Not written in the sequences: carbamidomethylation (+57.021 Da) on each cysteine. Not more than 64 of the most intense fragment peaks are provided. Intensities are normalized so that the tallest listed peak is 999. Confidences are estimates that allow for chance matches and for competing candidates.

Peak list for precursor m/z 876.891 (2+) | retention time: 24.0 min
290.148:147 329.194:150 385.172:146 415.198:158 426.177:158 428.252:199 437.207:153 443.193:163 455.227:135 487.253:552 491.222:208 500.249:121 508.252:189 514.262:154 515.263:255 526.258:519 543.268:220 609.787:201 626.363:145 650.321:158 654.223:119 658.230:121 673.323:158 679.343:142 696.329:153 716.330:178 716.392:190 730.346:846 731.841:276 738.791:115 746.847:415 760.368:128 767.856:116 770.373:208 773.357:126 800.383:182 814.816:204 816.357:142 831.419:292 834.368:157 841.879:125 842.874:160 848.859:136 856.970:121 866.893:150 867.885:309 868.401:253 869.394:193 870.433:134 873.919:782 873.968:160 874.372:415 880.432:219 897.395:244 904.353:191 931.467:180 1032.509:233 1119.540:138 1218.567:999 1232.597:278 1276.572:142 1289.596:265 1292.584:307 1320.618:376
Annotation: 487.25 y(4); 716.39 y(6); 831.42 y(7); 1292.58 y(11); 696.33 y(12)^2; 746.85 y(13)^2; 443.19 b(4)-18; 904.35 b(8)-18; 867.89 parent-18^2
Candidate sequences:
1. METVCDSVDTKPQDK (0.90)
Modifications: only the fixed ones
Elemental formula: C70H117N19O29S2
Bonds covered: 6 of 14
Precursor neutral mass: 1751.767 Da
Order not fixed by the main ion series: M1-E2, C5-V8, T10-K11, P12-K15

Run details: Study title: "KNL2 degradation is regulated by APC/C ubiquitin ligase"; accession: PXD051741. The material is from Arabidopsis thaliana. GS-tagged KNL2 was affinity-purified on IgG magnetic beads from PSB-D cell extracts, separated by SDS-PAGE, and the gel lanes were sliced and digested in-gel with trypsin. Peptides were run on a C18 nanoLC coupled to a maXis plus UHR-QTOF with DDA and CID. Conditions of this sample: extract: IgG bead affinity purification, in-gel tryptic digest. Proteolysis was carried out with trypsin. MS instrument: maXis.